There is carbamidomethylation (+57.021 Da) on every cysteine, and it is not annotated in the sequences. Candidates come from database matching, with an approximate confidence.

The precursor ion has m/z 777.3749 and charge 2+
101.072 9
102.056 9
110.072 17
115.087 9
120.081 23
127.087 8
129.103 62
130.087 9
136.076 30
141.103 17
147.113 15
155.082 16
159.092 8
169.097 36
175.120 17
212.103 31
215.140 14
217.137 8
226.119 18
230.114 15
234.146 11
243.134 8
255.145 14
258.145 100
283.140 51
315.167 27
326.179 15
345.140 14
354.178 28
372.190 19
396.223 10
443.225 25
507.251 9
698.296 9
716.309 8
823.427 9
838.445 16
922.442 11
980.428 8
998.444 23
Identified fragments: imm Q at 101.072 | a1 at 102.056 | internal GGP at 212.103 | a2 at 215.140 | internal GPA at 226.119 | b2 at 243.134 | y3 at 258.145 | internal PNA at 283.140 | y4 at 315.167 | internal TQD at 345.140 | y5 at 372.190 | internal PNAI at 396.223 | y6 at 443.225 | b6-H2O at 698.296 | b6 at 716.309 | y10 at 838.445 | b9-H2O at 980.428 | b9 at 998.444
Sequence: EITQDEPNAIAGGPAA - fairly high
Modifications: none; Molecular formula: C65H104N18O26; Monoisotopic mass: 1552.7369 Da; Share of listed intensity explained: 51%; Measured neutral mass: 1552.735 Da

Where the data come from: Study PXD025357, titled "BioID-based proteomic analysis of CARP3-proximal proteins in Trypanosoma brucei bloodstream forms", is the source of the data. organism=Trypanosoma brucei. Recorded for this sample: material: cells; time: bloodstream form. Peptides were generated by digestion with trypsin. Instrument: Q Exactive. Fragments with a clear isotope pattern were recalculated as singly charged ions.